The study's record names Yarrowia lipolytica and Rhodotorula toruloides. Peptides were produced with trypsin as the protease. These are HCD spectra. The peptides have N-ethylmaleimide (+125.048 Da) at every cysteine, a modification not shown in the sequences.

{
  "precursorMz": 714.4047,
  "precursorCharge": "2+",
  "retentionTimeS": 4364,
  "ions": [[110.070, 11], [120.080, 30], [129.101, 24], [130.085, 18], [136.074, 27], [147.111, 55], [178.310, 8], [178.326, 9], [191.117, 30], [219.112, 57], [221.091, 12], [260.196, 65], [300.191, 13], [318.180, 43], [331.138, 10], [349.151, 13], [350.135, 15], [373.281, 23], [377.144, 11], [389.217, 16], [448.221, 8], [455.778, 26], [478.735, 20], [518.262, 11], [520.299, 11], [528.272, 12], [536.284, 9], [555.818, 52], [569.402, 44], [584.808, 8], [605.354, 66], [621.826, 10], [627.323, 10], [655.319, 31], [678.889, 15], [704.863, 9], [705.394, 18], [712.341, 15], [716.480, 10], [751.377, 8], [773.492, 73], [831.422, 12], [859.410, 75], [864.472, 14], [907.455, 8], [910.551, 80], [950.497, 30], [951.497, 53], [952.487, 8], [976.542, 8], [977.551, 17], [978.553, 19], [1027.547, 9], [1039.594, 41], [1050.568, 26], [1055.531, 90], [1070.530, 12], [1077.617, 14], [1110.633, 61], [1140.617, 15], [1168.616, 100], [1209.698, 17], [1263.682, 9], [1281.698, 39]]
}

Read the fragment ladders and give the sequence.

The precursor ion at m/z 714.4047 carries charge 2+, so its neutral mass is 1426.795 Da.

With water plus a proton (19.018) as the starting point, the y ladder from the C-terminus reads:
y1 147.111: +128.093 = K
y2 260.196: +113.085 = L/I
y3 373.281: +113.085 = L/I
y5 569.402: +196.121 = a gap that could be P + V
y7 773.492: +204.090 = a gap that could be F + G
y8 910.551: +137.059 = H
y9 1039.594: +129.043 = E
y10 1110.633: +71.039 = A
y11 1209.698: +99.065 = V
Delta (MH+ - last y): 218.10 = a gap that could be A + F

b series, read from the N-terminus, beginning at a proton (1.007):
b2 219.112: +218.105 = a gap that could be A + F
b3 318.180: +99.068 = V
b4 389.217: +71.037 = A
b5 518.262: +129.045 = E
b6 655.319: +137.057 = H
b7 712.341: +57.022 = G
b8 859.410: +147.069 = F
b10 1055.531: +196.121 = a gap that could be P + V
b11 1168.616: +113.085 = L/I
b12 1281.698: +113.082 = L/I
Step from the final b ion to the whole peptide (MH+ - H2O): 128.09 = K

That gives (218.105 Da)VAEHGF(196.121 Da)LLK; these steps do not settle the rest. Mass does not tell L from I, so L stands for either.

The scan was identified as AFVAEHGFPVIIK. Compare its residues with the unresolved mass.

- AF: calculated 218.106, observed 218.105
- PV: calculated 196.121, observed 196.121
Calculated mass 1426.797 Da; observed 1426.795 Da.

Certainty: 0.99
Annotation: 147.111 y1+ +K; 260.196 y2+ +I; 373.281 y3+ +I; 569.402 y5+ +PV; 773.492 y7+ +GF; 910.551 y8+ +H; 455.778 y8++; 1039.594 y9+ +E; 520.299 y9++; 1110.633 y10+ +A; 555.818 y10++; 1209.698 y11+ +V; 605.354 y11++; 678.889 y12++ +F; 219.112 b2+ +AF; 318.180 b3+ +V; 389.217 b4+ +A; 518.262 b5+ +E; 655.319 b6+ +H; 712.341 b7+ +G; 859.410 b8+ +F; 478.735 b9++ +P; 1055.531 b10+ +V; 528.272 b10++; 1168.616 b11+ +I; 584.808 b11++; 1281.698 b12+ +I; 129.101 y1-H2O+; 130.085 y1-NH3+; 1263.682 b12-H2O+; 191.117 a2+; 627.323 a6+; 1140.617 a11+; 705.394 precursor-H2O++; 110.070 immonium H; 120.080 immonium F